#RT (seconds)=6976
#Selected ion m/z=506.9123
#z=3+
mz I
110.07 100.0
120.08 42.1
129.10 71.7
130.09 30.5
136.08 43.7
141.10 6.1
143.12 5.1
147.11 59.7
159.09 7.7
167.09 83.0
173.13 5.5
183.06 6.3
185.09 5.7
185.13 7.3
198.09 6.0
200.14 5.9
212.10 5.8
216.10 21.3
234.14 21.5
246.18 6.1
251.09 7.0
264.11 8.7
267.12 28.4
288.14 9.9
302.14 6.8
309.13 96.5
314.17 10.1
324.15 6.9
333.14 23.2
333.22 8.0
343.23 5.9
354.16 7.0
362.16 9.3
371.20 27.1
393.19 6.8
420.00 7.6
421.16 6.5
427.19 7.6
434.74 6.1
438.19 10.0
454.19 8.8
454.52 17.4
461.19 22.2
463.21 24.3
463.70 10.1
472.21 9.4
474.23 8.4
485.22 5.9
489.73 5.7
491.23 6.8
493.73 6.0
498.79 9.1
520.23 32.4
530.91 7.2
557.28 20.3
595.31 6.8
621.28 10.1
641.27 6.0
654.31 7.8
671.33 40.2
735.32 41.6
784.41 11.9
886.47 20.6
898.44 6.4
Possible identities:
1. (cam)-HNPGGTNINWHSK (prob. 60%)
2. H(cam)NPGGTNINWHSK (prob. 15%)
Too few site-determining ions to place the modification firmly.
Precursor neutral mass: 1517.715 Da
Interpreted peaks (best match): Imm-H at 110.07, b(2) at 309.13, a(1) at 167.09, y(1)-H2O at 129.10, y(1) at 147.11, b(7) at 735.32, y(5) at 671.33, b(5) at 520.23, y(1)-NH3 at 130.09, y(3) at 371.20, b(4) at 463.21, y(2) at 234.14, internal TN at 216.10, y(4) at 557.28, y(6) at 784.41, b(6) at 621.28, internal NWH at 438.19, Imm-W at 159.09, internal PGGTN at 427.19, internal WH at 324.15, b(6)-H2O++ at 302.14, internal TN-H2O at 198.09, internal NP at 212.10

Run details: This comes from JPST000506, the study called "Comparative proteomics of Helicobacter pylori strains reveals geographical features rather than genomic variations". Sample conditions: organism: Helicobacter pylori. The digesting enzyme was trypsin.